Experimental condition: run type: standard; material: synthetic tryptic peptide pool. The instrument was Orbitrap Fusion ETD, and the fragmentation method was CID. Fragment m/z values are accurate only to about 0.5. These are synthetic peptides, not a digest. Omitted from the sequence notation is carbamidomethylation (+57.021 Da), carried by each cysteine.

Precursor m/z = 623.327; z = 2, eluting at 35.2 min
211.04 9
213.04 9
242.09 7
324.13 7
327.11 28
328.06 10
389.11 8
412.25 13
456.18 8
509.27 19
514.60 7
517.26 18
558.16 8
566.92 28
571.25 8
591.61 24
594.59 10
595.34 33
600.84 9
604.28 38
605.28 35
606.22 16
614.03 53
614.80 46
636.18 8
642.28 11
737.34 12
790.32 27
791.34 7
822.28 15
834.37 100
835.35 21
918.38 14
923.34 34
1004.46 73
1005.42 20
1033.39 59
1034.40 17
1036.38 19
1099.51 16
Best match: VLDQWSQLEK
Match probability: 99%
Calculated monoisotopic mass: 1244.6401 Da | Explained intensity: 31% | Cleavages seen: 7 of 9 | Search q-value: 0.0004 | Cleavage: one end was not made by the enzyme | Order not fixed by the main ion series: V1-L2, L8-E9
Annotated peaks: 1033.39 y8, 614.03 precursor-H2O²⁺, 604.28 y5, 790.32 y6, 517.26 y4, 1034.40 y8 iso1, 1099.51 b9, 918.38 y7, 642.28 b5, 213.04 b2, 456.18 b4, 389.11 y3, 791.34 y6 iso1